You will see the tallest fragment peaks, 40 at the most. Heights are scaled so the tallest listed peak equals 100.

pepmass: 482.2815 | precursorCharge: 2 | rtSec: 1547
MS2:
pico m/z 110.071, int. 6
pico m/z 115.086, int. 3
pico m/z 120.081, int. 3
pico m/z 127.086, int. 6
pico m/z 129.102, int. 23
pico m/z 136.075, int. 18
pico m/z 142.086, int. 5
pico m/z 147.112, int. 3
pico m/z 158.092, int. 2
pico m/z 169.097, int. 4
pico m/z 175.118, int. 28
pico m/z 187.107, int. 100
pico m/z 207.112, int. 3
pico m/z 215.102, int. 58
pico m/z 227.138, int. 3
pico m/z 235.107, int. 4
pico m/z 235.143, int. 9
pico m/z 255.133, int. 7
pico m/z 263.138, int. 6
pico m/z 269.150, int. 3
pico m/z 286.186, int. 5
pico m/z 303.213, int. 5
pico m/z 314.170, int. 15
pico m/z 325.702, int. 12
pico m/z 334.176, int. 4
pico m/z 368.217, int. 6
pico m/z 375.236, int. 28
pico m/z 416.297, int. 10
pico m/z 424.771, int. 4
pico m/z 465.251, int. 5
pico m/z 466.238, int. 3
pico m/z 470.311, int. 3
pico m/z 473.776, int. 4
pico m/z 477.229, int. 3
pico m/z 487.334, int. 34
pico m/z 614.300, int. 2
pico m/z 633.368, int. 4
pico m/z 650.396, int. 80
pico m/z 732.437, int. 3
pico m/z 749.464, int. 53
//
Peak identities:
  175.118 y1
  303.213 y2
  416.297 y3
  487.334 y4
  650.396 y5
  325.702 y5++
  749.464 y6
  375.236 y6++
  424.771 y7++
  215.102 b2
  314.170 b3
  477.229 b4
  158.092 y1-NH3
  286.186 y2-NH3
  470.311 y4-NH3
  633.368 y5-NH3
  732.437 y6-NH3
  187.107 a2
  207.112 internal-YA-CO
  235.107 internal-YA
  235.143 internal-VY-CO
  263.138 internal-VY
  334.176 internal-VYA
  136.075 imm(Y)
Proposed peptide: DVVYALKR
Confidence: high, 99%
Theoretical neutral mass: 962.5549 Da | Cleavages seen: 7 of 7 | Cleavage: one end was not made by the enzyme | Order taken from the database: none

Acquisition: The sample material stems from Homo sapiens. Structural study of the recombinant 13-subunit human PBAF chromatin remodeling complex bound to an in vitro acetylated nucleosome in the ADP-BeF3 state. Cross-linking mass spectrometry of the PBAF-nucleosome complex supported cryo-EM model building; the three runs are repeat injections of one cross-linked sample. Experimental condition: strain: Expi293F; material: purified recombinant PBAF complex bound to acetylated nucleosome; treatment: DSS cross-linking with ADP-BeF3. The digesting enzyme was trypsin. Instrument used: Q Exactive. Fragmentation used: HCD.